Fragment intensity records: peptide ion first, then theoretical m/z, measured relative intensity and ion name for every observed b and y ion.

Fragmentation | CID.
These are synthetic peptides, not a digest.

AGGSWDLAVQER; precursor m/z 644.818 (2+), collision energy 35
602.326 | 100 (y5)
432.220 | 93 (y3)
531.289 | 78 (y4)
830.437 | 71 (y7)
715.410 | 48 (y6)
857.415 | 36 (b9)
1016.516 | 32 (y8)
758.347 | 26 (b8)
687.310 | 24 (b7)
574.226 | 19 (b6)
304.162 | 15 (y2)
985.474 | 11 (b10)
459.199 | 9 (b5)
609.299 | 7 (y11^2)
1114.516 | 6 (b11)
273.119 | 5 (b4)
580.788 | 5 (y10^2)
508.762 | 5 (y8^2)
552.278 | 3 (y9^2)
1103.548 | 2 (y9)
1160.569 | 1 (y10)
358.208 | 1 (y6^2)
186.087 | 1 (b3)
1217.591 | 1 (y11)

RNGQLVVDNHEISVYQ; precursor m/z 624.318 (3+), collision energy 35
781.408 | 100 (b14^2)
862.939 | 61 (b15^2)
688.357 | 30 (b12^2)
772.391 | 22 (y13^2)
310.140 | 15 (y2)
609.324 | 15 (y5)
731.873 | 14 (b13^2)
569.315 | 8 (b5)
496.240 | 7 (y4)
567.294 | 6 (b10^2)
767.452 | 6 (b7)
495.238 | 4 (y8^2)
738.367 | 3 (y6)
800.902 | 3 (y14^2)
989.469 | 3 (y8)
668.384 | 2 (b6)
651.820 | 2 (y11^2)
438.217 | 2 (y7^2)
456.231 | 2 (b4)
384.230 | 1 (b7^2)
328.173 | 1 (b3)
882.479 | 1 (b8)
708.362 | 1 (y12^2)
857.923 | 1 (y15^2)
875.426 | 1 (y7)
409.208 | 1 (y3)
285.161 | 1 (b5^2)
1104.496 | 1 (y9)
1203.564 | 1 (y10)
996.522 | 1 (b9)
271.151 | 1 (b2)
1133.581 | 1 (b10)
1302.632 | 1 (y11)

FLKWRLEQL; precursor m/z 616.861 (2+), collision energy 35
486.785 | 100 (y7^2)
487.285 | 100 (b7^2)
844.468 | 79 (y6)
844.519 | 79 (b6)
551.314 | 56 (b8^2)
973.562 | 32 (b7)
972.562 | 32 (y7)
543.327 | 20 (y8^2)
658.388 | 14 (y5)
389.203 | 11 (y3)
389.255 | 11 (b3)
260.160 | 8 (y2)
261.160 | 8 (b2)
575.334 | 7 (b4)
502.287 | 6 (y4)
731.435 | 5 (b5)
288.171 | 2 (b4^2)
1101.620 | 2 (b8)
422.737 | 2 (y6^2)
422.763 | 2 (b6^2)
1085.647 | 1 (y8)

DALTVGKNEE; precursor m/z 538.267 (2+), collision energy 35
576.262 | 100 (y5)
776.378 | 57 (y7)
675.331 | 49 (y6)
928.473 | 41 (b9)
401.203 | 33 (b4)
500.271 | 29 (b5)
464.740 | 26 (b9^2)
300.155 | 21 (b3)
519.241 | 18 (y4)
480.753 | 16 (y9^2)
445.235 | 12 (y8^2)
799.431 | 12 (b8)
187.071 | 9 (b2)
889.463 | 6 (y8)
685.388 | 5 (b7)
557.293 | 5 (b6)
391.146 | 5 (y3)
277.103 | 4 (y2)
400.219 | 2 (b8^2)
343.198 | 1 (b7^2)
338.169 | 1 (y6^2)
960.500 | 1 (y9)
148.060 | 1 (y1)